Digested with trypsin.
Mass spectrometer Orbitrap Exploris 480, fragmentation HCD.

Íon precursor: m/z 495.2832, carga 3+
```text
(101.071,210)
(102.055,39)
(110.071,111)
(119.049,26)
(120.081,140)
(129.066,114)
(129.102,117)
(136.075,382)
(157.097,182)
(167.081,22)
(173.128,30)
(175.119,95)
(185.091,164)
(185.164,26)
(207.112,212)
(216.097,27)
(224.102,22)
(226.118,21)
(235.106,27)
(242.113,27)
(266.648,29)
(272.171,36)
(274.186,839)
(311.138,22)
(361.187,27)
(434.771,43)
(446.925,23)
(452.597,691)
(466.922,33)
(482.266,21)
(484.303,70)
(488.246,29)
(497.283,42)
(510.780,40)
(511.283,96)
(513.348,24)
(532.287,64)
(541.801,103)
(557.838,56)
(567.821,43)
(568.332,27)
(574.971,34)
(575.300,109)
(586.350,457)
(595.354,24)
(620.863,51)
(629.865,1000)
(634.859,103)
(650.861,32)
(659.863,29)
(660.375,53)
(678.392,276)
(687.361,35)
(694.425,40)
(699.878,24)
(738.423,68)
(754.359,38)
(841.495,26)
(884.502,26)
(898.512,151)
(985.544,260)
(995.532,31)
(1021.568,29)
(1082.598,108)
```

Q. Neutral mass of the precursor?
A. Taking the proton mass 1.00728 off the m/z and then multiplying by 3 gives 1482.828 Da.

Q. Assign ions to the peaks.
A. {"101.07": "a2", "120.08": "Imm-F", "129.07": "b2", "157.10": "internal-PS-CO", "167.08": "internal-PS-H2O", "175.12": "y1", "185.09": "internal-PS", "224.10": "internal-PSG-H2O", "226.12": "b3", "242.11": "internal-PSG", "274.19": "y2", "434.77": "y7++", "452.60": "y12+++", "484.30": "y8++", "488.25": "internal-PSGFV", "557.84": "y9++", "586.35": "y10++", "620.86": "y11-H2O++", "629.87": "y11++", "678.39": "y12++", "738.42": "y6-NH3"}

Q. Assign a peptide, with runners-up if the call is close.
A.
* GAPSGFVLPIRDVR	very high, 99%